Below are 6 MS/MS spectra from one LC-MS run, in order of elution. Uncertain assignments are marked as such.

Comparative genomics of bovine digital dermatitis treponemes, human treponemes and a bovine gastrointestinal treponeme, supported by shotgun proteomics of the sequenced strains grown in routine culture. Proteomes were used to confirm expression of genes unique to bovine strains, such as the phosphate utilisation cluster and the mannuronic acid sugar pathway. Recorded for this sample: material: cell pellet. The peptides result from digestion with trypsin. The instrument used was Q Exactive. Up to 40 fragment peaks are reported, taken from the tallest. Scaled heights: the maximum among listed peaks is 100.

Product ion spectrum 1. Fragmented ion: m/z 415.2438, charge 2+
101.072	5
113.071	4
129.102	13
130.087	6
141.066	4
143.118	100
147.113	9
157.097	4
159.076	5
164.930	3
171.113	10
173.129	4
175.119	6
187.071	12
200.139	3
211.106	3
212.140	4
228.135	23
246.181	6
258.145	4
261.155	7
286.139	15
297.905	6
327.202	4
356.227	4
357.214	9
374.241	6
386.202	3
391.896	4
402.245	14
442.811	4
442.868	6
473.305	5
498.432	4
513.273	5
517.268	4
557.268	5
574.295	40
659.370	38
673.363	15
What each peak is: y1-H2O = 129.102 | y1-NH3 = 130.087 | y1 = 147.113 | a2 = 200.139 | b2-NH3 = 211.106 | b2 = 228.135 | y2 = 261.155 | y3-H2O = 356.227 | y3-NH3 = 357.214 | y3 = 374.241 | y4 = 473.305
Proposed peptide: LNEVINK
Posterior probability: 85%
Next best: none close
Backbone bonds with an ion: 5 of 6
Measured neutral mass: 828.473 Da

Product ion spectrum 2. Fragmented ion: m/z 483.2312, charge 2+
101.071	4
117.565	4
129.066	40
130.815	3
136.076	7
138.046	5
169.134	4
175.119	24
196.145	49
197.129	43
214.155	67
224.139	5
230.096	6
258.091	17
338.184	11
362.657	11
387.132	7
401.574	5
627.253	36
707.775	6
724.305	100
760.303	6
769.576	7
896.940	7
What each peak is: a1 = 101.071 | Y immonium = 136.076 | y1 = 175.119 | a2 = 214.155 | b2-H2O = 224.139 | int. PC[+57.0215]-CO = 230.096 | int. PC[+57.0215] = 258.091 | y2 = 338.184 | y5(2+) = 362.657 | int. PC[+57.0215]E = 387.132 | y4 = 627.253 | y5 = 724.305
Proposed peptide: QIPC[+57.0215]EYR
Posterior probability: 85%
Next best: none close
Backbone bonds with an ion: 4 of 6
From protein: ZinT domain-containing protein (HMPREF9195_01263, A0AA87NM68)
Measured neutral mass: 964.448 Da

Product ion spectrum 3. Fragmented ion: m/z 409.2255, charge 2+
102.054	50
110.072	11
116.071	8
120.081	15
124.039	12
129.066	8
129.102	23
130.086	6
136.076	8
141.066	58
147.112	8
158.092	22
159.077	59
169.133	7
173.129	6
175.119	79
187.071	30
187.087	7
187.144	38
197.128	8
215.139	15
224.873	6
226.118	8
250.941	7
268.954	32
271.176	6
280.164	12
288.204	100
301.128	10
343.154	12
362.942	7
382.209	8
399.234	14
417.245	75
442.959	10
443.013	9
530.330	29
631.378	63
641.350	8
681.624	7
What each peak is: E immonium = 102.054 | y1-NH3 = 158.092 | a2 = 159.077 | y1 = 175.119 | b2 = 187.071 | int. TI-CO = 187.144 | int. TI-H2O = 197.128 | int. TI = 215.139 | y2-NH3 = 271.176 | y2 = 288.204 | y3-H2O = 399.234 | y3 = 417.245 | y4 = 530.330 | y5 = 631.378
Proposed peptide: GETIEIR
Posterior probability: 85%
Next best: none close
Backbone bonds with an ion: 5 of 6
Measured neutral mass: 816.436 Da

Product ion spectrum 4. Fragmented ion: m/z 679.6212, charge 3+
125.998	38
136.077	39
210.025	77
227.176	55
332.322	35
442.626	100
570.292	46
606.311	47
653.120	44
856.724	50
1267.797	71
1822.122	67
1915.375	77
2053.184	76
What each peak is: no ion series assigned
Proposed peptide: unidentified
Measured neutral mass: 2035.842 Da

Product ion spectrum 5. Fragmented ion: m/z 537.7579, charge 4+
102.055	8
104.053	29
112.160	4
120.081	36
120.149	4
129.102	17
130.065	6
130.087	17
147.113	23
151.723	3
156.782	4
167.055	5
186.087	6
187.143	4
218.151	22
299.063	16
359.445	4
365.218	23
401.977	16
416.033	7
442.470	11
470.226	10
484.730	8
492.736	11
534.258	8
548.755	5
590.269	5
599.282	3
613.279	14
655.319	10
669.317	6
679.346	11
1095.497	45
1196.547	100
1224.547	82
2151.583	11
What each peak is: no ion series assigned
Proposed peptide: not identified
Measured neutral mass: 2147.002 Da

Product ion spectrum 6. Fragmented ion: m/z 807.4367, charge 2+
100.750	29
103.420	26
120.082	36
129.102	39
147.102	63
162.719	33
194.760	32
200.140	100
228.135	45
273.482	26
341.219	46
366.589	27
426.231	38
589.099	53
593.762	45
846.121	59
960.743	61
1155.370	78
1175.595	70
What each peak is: no ion series assigned
Proposed peptide: unassigned
Measured neutral mass: 1612.859 Da